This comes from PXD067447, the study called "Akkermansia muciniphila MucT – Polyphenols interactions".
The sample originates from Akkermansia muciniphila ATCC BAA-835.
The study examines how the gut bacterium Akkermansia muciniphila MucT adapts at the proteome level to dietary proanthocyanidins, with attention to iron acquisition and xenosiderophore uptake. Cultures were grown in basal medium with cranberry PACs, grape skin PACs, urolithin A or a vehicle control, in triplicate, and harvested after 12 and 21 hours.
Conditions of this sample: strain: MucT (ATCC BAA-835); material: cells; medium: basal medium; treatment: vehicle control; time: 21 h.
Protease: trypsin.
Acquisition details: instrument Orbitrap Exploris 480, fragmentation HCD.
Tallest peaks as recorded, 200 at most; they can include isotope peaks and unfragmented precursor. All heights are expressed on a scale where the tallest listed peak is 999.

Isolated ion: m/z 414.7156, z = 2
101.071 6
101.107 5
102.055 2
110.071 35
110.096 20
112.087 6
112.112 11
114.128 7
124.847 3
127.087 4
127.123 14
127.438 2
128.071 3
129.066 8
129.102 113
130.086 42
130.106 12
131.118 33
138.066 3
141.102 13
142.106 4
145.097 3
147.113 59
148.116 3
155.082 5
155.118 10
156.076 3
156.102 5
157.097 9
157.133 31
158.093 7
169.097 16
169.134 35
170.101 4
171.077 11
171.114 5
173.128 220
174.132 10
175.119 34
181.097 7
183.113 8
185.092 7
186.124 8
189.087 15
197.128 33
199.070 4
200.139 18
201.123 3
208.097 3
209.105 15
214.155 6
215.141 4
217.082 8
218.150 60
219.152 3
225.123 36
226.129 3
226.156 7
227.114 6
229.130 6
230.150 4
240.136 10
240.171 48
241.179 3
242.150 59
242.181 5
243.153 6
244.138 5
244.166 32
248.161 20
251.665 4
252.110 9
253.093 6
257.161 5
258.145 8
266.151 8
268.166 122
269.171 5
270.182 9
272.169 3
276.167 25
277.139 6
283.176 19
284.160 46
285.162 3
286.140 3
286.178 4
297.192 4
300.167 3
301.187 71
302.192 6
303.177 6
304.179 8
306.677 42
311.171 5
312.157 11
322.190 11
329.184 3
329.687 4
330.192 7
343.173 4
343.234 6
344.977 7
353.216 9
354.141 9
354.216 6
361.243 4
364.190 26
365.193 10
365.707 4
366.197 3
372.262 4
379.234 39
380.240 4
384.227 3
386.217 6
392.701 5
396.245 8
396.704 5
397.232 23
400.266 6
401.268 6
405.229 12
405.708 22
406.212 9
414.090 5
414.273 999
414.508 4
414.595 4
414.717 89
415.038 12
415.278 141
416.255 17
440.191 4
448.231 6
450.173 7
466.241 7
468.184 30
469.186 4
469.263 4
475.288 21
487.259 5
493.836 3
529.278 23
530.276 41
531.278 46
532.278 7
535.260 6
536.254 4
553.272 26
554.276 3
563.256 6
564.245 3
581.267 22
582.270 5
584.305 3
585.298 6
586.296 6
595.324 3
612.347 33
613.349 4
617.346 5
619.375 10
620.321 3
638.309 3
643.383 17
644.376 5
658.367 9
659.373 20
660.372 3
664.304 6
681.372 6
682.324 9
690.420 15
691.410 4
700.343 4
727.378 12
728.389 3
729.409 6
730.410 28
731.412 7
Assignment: TDHNITK (prob. 0.99)
PTMs: none; Formula: C34H57N11O13; Precursor mass error: +3.5 ppm; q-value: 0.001; From protein: alpha-L-fucosidase (Amuc_0392, B2UNB9); Species: Akkermansia muciniphila; Neutral mass: 827.417 Da; Cleavage: one end was not made by the enzyme
Identified fragments:
mz,ion
101.107,immonium K
110.071,immonium H
129.102,y1-H2O+
130.086,y1-NH3+
130.106,y1-H2O+ iso1
147.113,y1+
148.116,y1+ iso1
189.087,a2+
199.070,b2-H2O+
217.082,b2+
230.150,y2-H2O+
248.161,y2+
306.677,y5++
343.234,y3-H2O+
354.141,b3+
361.243,y3+
364.190,y6++
405.708,precursor-H2O++
406.212,precursor-H2O++ iso1
414.717,precursor++
440.191,a4+
450.173,b4-H2O+
468.184,b4+
469.186,b4+ iso1
475.288,y4+
553.272,a5+
554.276,a5+ iso1
563.256,b5-H2O+
564.245,b5-NH3+
581.267,b5+
582.270,b5+ iso1
595.324,y5-NH3+
612.347,y5+
613.349,y5+ iso1
664.304,b6-H2O+
727.378,y6+